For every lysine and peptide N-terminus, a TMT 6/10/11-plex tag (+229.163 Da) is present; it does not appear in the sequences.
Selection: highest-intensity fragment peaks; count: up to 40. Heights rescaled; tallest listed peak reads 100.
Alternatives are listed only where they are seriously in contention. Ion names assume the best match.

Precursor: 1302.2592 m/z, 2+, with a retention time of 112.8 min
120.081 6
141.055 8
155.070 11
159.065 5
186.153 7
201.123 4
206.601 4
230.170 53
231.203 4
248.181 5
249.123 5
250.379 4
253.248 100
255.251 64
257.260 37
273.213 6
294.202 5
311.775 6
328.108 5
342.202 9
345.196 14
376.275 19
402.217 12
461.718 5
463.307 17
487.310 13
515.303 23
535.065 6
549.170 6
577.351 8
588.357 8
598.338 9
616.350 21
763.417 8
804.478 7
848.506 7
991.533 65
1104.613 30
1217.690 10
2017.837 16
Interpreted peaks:
ion	m/z
b7	991.533
tag ion	230.170
b8	1104.613
b3	515.303
b4	616.350
y1	376.275
y2	463.307
b1	345.196
a3	487.310
b2	402.217
b9	1217.690
internal LDL	342.202
b4-H2O	598.338
b5	763.417
y3	577.351
a4	588.357
y5	804.478
immonium F	120.081
internal TF	249.123
Proposed sequence: DGLTFLDLIVIQIENLNSK
Match probability: 99%
Alternatives: none
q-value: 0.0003 | Precursor neutral mass: 2602.504 Da | Residues the ladder does not order: L6-D7, V10-E14, N15-L16

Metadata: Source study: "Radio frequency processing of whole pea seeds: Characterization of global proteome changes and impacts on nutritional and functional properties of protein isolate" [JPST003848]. The sample was obtained from Lathyrus oleraceus subsp. oleraceus. Conditions of this sample: material: seed protein isolate. The digestion used trypsin. Instrument of acquisition: Q Exactive.